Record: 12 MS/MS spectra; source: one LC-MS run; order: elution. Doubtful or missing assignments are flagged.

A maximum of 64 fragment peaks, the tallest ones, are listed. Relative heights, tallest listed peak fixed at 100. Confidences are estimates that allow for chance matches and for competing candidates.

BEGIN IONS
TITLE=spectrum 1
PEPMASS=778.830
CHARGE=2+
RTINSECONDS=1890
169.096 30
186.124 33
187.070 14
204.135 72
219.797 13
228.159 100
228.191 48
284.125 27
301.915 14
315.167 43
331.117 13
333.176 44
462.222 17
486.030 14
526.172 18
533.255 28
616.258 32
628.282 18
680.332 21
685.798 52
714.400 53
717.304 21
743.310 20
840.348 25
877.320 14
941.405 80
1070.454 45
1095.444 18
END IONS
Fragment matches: {"y2 +GK": 204.135, "y3 +E": 333.176, "y4 +E": 462.222, "y5 +A": 533.255, "y6 +F": 680.332, "y7 +C[Carbamidomethyl]": 840.348, "y8 +T": 941.405, "y9 +E": 1070.454, "y10^2 +K[Carbamidomethyl]": 628.282, "y11^2 +D": 685.798, "y12^2 +D": 743.310, "b2 +AD": 187.070, "b5 +DK[Carbamidomethyl]E": 616.258, "b6 +T": 717.304, "b7 +C[Carbamidomethyl]": 877.320, "b9 +FA": 1095.444, "y2-18": 186.124, "y3-18": 315.167}
Peptide call: ADDK[Carbamidomethyl]ETC[Carbamidomethyl]FAEEGK
Reliability: 0.75

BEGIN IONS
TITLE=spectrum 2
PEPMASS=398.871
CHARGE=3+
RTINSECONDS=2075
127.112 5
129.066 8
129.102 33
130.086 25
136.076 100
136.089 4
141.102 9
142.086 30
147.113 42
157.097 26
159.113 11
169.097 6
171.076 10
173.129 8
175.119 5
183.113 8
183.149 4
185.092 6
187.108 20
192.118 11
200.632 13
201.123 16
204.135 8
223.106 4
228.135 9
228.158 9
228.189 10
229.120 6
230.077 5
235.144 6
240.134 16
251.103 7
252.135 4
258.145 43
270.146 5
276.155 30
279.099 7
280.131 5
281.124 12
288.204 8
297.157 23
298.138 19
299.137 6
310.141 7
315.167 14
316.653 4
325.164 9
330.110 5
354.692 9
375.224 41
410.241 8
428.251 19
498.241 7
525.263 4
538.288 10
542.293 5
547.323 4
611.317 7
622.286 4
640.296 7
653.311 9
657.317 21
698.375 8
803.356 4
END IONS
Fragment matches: {"y1 +K": 147.113, "y2 +E": 276.155, "y3 +V": 375.224, "y4 +Y": 538.288, "y5 +D": 653.311, "b2 +K[Carboxymethyl]Q": 315.167, "b3 +I": 428.251, "b4 +N": 542.293, "b5 +D": 657.317, "y1-18": 129.102, "y1-17": 130.086, "y2-18": 258.145, "b2-18": 297.157, "b2-17": 298.138, "b3-18": 410.241, "b4-17": 525.263, "b5-17": 640.296, "b6-17": 803.356, "a1": 159.113, "int. VE-28": 201.123, "int. IN": 228.135, "int. VE": 229.120, "int. ND": 230.077, "int. DY-28": 251.103, "int. DY": 279.099, "Y immonium": 136.076}
Peptide call: K[Carboxymethyl]QINDYVEK
Reliability: 0.75

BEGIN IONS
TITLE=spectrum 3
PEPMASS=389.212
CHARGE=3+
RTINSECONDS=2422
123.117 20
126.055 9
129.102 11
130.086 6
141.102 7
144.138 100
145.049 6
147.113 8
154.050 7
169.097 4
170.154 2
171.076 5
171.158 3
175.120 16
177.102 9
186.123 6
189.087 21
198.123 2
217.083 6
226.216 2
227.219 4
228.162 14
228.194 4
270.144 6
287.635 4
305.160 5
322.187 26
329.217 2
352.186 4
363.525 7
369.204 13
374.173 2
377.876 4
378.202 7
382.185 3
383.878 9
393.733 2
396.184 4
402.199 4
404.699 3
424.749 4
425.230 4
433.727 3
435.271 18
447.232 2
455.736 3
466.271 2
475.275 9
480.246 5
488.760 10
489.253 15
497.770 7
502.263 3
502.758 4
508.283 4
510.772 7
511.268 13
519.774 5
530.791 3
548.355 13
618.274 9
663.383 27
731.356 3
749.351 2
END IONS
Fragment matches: {"y1 +R": 175.120, "y2 +F": 322.187, "y3 +L": 435.271, "y4 +L": 548.355, "y5 +D": 663.383, "y6^2 +K[Carbamidomethyl]": 424.749, "y7^2 +T": 475.275, "b2 +SE": 217.083, "b5 +TK[Carbamidomethyl]D": 618.274, "b6 +L": 731.356, "y2-17": 305.160, "y7-18^2": 466.271, "y8-18^2": 530.791, "a2": 189.087, "int. TK[Carbamidomethyl]D": 402.199}
Peptide call: SETK[Carbamidomethyl]DLLFR
Reliability: 0.75

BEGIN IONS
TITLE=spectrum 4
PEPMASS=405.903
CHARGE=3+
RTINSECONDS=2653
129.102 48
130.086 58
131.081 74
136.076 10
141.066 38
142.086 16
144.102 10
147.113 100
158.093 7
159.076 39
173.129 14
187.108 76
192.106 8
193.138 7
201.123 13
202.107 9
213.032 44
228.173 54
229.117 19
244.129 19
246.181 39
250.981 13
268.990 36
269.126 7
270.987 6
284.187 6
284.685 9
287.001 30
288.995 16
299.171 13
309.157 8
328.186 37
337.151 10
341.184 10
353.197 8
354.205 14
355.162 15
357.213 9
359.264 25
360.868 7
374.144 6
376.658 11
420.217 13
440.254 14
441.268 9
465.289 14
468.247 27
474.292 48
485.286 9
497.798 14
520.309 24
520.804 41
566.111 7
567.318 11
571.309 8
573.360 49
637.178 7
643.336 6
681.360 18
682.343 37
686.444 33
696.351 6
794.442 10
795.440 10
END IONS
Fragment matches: {"y1 +K": 147.113, "y2 +V": 246.181, "y3 +L": 359.264, "y4 +D": 474.292, "y5 +V": 573.360, "y6 +I": 686.444, "y8^2 +GK[Carboxymethyl]": 465.289, "b2 +GT": 159.076, "b6": 643.336, "y1-18": 129.102, "y1-17": 130.086, "y9-18^2": 520.309, "y9-17^2": 520.804, "b2-18": 141.066, "b3-18": 269.126, "b8-18^2": 420.217, "a2": 131.081, "int. DL-28": 201.123, "int. DL": 229.117, "int. GK[Carboxymethyl]": 244.129, "int. IVD": 328.186, "int. GK[Carboxymethyl]I": 357.213, "int. IVDL": 441.268}
Peptide call: GTQGK[Carboxymethyl]IVDLVK
Reliability: 0.75

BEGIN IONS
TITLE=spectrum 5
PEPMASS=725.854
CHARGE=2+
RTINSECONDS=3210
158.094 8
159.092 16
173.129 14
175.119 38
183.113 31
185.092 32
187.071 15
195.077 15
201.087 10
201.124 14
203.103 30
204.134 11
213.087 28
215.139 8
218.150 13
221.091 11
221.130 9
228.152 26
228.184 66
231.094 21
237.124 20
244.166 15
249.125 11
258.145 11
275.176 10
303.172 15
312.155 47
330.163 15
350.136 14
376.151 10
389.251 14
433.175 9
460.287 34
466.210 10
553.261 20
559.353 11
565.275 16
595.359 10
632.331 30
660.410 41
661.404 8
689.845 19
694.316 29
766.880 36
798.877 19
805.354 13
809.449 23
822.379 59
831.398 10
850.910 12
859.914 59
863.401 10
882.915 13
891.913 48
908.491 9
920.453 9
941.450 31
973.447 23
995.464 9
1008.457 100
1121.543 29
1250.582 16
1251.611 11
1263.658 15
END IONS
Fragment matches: {"y1 +R": 175.119, "y3 +M[Dioxidation]Q": 466.210, "y4 +V": 565.275, "y5 +E": 694.316, "y6 +Q": 822.379, "y7 +W": 1008.457, "y8 +I": 1121.543, "y9 +E": 1250.582, "b2 +VT": 201.124, "b3 +E": 330.163, "y1-17": 158.094, "y6-17": 805.354, "b2-18": 183.113, "b3-18": 312.155, "a2": 173.129, "W immonium": 159.092}
Peptide call: VTEIWQEVM[Dioxidation]QR
Reliability: 0.90
Theoretical neutral mass: 1449.6922 Da
Protein's organism: Homo sapiens
Residues whose order the peaks leave open: V1-T2, M9-Q10

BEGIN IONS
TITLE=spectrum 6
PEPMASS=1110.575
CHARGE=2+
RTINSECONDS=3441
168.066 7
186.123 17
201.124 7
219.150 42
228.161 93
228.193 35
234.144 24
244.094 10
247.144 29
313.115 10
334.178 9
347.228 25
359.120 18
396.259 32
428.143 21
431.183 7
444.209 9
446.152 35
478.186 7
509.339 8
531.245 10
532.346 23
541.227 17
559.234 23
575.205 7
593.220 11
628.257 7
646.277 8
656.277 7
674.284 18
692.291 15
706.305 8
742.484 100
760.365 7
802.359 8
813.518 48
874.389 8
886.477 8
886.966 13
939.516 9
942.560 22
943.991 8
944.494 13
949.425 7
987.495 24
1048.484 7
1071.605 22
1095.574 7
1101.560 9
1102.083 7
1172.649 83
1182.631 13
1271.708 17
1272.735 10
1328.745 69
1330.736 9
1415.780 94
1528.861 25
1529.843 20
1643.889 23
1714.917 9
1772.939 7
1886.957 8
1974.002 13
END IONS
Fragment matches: -
Peptide call: no peptide assigned

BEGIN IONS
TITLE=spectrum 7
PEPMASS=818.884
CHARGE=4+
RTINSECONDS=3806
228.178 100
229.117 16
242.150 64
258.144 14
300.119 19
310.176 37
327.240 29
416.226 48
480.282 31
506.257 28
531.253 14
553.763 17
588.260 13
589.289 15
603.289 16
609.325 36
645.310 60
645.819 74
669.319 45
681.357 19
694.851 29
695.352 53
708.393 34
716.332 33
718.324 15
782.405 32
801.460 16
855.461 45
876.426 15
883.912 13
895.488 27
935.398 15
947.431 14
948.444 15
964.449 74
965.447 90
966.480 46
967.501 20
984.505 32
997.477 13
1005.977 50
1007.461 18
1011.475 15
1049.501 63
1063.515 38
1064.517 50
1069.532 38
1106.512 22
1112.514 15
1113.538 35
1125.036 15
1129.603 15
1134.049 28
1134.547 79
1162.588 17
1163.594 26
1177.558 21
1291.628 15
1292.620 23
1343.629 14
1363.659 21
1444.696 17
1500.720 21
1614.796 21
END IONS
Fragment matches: -
Peptide call: no reliable match

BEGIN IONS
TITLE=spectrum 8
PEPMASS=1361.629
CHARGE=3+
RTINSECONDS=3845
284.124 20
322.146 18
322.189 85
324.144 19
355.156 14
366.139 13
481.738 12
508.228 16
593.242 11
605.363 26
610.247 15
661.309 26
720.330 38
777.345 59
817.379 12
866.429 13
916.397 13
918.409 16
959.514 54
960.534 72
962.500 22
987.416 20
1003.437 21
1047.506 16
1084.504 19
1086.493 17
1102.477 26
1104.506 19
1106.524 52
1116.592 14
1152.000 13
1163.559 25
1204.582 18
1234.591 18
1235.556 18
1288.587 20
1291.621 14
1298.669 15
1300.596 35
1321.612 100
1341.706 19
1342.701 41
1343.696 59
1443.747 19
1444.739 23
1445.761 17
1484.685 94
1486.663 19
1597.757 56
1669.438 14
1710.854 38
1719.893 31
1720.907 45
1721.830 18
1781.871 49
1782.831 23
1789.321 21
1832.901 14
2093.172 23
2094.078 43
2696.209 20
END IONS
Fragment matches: {"y2 +FR": 322.189, "y6": 720.330, "y7 +G": 777.345, "y8^2 +K[Carbamidomethyl]": 481.738, "y10 +GS": 1106.524, "y11 +Q": 1234.591, "y12 +S": 1321.612, "y12^2": 661.309, "y13 +Y": 1484.685, "y14 +L": 1597.757, "y15 +L": 1710.854, "y16 +A": 1781.871, "y23": 2696.209, "b3 +SPH": 322.146, "b4 +W": 508.228, "b8": 916.397, "b9 +S": 1003.437, "b10 +V": 1102.477, "b12 +SV": 1288.587, "b10-18": 1084.504, "b31-18^2": 1721.830, "int. PGE": 284.124, "int. HW": 324.144}
Peptide call: SPHWGSTYSVSVVETDYDQYALLYSQGSK[Carbamidomethyl]GPGEDFR
Reliability: 0.85
Theoretical neutral mass: 4081.8606 Da
Protein's organism: Homo sapiens
Residues whose order the peaks leave open: S1-H3, G5-Y8, S11-V12, E14-Y20, G27-S28, P31-D34, F35-R36

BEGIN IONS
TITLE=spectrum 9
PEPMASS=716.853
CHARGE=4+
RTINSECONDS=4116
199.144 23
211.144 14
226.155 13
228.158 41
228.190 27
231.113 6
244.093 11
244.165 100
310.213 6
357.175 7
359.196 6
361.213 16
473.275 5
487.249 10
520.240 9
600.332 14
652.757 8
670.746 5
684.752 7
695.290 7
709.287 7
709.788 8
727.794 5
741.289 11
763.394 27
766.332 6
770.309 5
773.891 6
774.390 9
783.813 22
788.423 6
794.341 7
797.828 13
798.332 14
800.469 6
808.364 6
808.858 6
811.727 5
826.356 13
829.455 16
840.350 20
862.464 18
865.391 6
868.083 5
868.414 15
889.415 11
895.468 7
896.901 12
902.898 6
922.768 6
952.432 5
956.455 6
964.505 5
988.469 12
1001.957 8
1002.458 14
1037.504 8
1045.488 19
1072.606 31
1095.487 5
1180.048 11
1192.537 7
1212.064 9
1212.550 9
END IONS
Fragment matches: {"y2 +PK": 244.165, "y3 +D": 359.196, "y4 +Q": 487.249, "y5 +I": 600.332, "y6 +Y": 763.394, "y7 +V": 862.464, "y9 +PL": 1072.606, "y15^2": 895.468, "y22^3": 889.415, "b2 +VV": 199.144, "b13^2": 783.813, "b14^2 +L": 840.350, "b15^2 +I": 896.901, "b17^2 +PL": 1001.957, "y2-18": 226.155, "int. PLV": 310.213, "int. IQD": 357.175, "int. PLVY": 473.275, "int. YIQD": 520.240, "b17^2+i": 1002.458}
Peptide call: VVSM[Oxidation]DENFHPLNELIPLVYIQDPK + a potassium ion in place of a proton (+37.956 Da) (site open)
Reliability: 0.35

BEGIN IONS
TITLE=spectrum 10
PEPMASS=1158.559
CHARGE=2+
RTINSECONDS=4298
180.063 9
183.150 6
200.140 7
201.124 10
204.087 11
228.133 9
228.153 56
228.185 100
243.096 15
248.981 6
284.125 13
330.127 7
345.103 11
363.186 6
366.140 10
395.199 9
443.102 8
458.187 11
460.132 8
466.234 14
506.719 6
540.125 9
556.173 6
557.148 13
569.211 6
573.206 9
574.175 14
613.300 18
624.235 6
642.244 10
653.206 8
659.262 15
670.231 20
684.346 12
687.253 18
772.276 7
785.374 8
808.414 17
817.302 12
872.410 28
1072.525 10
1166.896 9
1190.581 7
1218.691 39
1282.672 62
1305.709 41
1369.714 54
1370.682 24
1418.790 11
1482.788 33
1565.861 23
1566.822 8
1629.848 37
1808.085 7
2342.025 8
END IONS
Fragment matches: {"y3 +M[Oxidation]TK": 395.199, "y4 +A": 466.234, "y5 +F": 613.300, "y6 +A": 684.346, "y7 +T": 785.374, "y8 +S": 872.410, "y10 +SI": 1072.525, "y12 +PL": 1282.672, "y13 +S": 1369.714, "y14 +L": 1482.788, "y15 +F": 1629.848, "b3 +NDN[Deamidated]": 345.103, "b4 +D": 460.132, "b5 +N": 574.175, "b6 +I": 687.253, "y13-64": 1305.709, "y14-64": 1418.790, "y15-64": 1565.861, "b4-17": 443.102, "b5-18": 556.173, "b5-17": 557.148, "b6-17": 670.231, "b7-17": 817.302, "a6": 659.262, "int. NI-28": 200.140, "int. LS": 201.124, "int. NI": 228.133, "int. N[Deamidated]DNI": 458.187}
Peptide call: NDN[Deamidated]DNIFLSPLSISTAFAM[Oxidation]TK
Reliability: 0.70
Next best: N[Deamidated]DNDNIFLSPLSISTAFAM[Oxidation]TK (0.25)
These differ only in where the modification sits.
Protein's organism: Homo sapiens

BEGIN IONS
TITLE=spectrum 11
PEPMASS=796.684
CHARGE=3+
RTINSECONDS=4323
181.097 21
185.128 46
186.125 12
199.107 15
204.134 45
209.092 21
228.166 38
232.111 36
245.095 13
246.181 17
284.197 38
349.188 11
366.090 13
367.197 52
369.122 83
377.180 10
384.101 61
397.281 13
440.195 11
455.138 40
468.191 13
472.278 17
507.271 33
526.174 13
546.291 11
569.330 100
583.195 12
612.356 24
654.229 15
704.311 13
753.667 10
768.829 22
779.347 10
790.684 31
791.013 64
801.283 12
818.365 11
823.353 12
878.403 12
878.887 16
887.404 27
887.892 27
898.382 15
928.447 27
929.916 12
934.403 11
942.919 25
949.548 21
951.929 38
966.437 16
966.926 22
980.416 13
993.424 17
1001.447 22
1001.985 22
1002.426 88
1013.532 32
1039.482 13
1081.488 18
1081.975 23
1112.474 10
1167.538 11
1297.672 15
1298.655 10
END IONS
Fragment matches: {"y2 +GK": 204.134, "y3 +Y": 367.197, "y15^2": 887.404, "y16^2 +E": 951.929, "y18^2 +C[Carbamidomethyl]V": 1081.488, "y19^3 +P": 753.667, "b9": 1001.447, "y2-18": 186.125, "y3-18": 349.188, "y15-18^2": 878.403, "y15-17^2": 878.887, "y16-18^2": 942.919, "b2-18": 209.092, "b3-18": 369.122, "b4-18": 468.191, "b10-17": 1112.474, "a2": 199.107, "precursor-18^3": 790.684, "precursor-17^3": 791.013, "int. FQT": 377.180}
Peptide call: EPC[Carbamidomethyl]VESLVSQYFQTVTDYGK, carrying a calcium ion in place of two protons (+37.947 Da) at an undetermined site
Reliability: 0.40

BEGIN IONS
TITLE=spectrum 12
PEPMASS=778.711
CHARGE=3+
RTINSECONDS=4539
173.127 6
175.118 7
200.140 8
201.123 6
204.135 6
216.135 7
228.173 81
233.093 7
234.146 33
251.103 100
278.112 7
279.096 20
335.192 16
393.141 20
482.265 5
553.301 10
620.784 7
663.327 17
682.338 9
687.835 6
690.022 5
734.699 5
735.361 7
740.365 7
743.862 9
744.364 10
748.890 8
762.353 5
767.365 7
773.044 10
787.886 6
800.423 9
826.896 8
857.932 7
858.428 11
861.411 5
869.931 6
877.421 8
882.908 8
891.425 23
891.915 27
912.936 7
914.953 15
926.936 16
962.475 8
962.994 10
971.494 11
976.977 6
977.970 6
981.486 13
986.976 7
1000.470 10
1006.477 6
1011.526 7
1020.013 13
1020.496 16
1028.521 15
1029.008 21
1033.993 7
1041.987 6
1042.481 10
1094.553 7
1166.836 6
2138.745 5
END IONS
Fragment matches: -
Peptide call: no reliable match

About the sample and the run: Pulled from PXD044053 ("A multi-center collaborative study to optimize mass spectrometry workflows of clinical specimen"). The sample was sourced from Homo sapiens. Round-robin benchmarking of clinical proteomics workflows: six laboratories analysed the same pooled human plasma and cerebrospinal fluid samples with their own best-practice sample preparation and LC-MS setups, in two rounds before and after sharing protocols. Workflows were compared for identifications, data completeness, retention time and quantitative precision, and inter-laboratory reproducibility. Proteins were subjected to digestion with trypsin. The method of fragmentation was HCD.